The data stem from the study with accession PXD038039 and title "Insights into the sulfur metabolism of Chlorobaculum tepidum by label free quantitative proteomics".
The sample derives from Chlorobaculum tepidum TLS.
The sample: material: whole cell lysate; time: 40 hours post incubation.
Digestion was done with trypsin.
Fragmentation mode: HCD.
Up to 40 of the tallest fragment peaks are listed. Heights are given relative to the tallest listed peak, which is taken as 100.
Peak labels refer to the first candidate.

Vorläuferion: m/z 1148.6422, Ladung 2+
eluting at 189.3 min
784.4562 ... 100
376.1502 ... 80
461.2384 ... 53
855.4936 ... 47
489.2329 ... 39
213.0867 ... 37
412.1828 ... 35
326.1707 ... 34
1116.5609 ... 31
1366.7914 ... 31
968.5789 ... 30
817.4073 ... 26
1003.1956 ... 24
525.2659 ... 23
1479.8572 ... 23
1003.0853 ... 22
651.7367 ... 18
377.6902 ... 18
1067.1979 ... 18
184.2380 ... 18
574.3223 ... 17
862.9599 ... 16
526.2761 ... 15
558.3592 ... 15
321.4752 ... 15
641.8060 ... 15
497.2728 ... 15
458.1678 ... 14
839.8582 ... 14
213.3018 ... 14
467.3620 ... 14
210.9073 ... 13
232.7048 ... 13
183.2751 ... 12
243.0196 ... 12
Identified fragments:
y5	558.3592
y7	784.4562
y8	855.4936
y9	968.5789
y13	1366.7914
b3	326.1707
b4	489.2329
b7	817.4073
b10	1116.5609
a4	461.2384
int. PD	213.0867
int. PDY	376.1502
int. PEAN	412.1828
int. PEANI	525.2659
Potential peptides:
* IPDYLSQLGELVLAPEANIIK - 90%
Calculated monoisotopic mass: 2295.2726 Da | Share of listed intensity explained: 63% | Bonds covered: 9 of 20 | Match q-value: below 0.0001 | Protein's organism: Chlorobaculum tepidum | Measured neutral mass: 2295.270 Da | Residues whose order the peaks leave open: I1-D3, L5-Q7, G9-E10, L11-V12, P15-E16, A17-K21